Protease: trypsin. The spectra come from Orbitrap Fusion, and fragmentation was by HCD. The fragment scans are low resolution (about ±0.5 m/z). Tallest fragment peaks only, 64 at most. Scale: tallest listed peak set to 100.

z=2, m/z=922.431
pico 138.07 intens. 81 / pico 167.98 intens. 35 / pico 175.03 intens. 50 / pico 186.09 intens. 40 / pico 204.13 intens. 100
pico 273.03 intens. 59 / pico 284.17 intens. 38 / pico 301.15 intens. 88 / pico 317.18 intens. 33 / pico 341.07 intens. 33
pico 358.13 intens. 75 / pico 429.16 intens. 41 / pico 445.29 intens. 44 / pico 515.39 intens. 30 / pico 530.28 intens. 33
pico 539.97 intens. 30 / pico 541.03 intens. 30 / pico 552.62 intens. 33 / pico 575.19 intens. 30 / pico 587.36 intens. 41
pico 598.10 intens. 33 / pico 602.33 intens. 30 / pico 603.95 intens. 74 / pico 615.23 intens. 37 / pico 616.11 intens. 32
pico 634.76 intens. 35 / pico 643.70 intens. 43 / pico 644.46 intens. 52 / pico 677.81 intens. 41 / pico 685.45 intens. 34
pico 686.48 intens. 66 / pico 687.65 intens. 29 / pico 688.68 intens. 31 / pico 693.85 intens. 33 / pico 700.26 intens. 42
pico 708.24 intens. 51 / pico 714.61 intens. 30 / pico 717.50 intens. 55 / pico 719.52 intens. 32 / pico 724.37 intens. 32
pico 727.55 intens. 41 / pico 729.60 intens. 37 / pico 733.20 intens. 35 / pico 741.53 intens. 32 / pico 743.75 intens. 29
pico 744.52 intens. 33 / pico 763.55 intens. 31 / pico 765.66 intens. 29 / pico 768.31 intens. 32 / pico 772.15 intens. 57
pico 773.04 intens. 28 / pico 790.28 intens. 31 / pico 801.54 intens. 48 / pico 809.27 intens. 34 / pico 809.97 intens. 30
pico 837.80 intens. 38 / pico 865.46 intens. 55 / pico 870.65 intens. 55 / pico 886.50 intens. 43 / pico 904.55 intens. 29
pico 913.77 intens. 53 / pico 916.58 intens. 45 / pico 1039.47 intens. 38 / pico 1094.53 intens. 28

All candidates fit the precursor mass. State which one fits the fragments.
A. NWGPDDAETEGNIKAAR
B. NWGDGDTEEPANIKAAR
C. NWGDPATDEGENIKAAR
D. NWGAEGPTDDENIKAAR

(D)
Matched fragment ions of the b and y series: 10 for A, 10 for B, 11 for C and 14 for D.

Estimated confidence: 99%
Marked peaks:
ion	m/z
y1	175.03
y3	317.18
y4	445.29
y7	801.54
y8	916.58
y14++	743.75
y16++	865.46
b2	301.15
b3	358.13
b4	429.16
b6	615.23
precursor-H2O++	913.77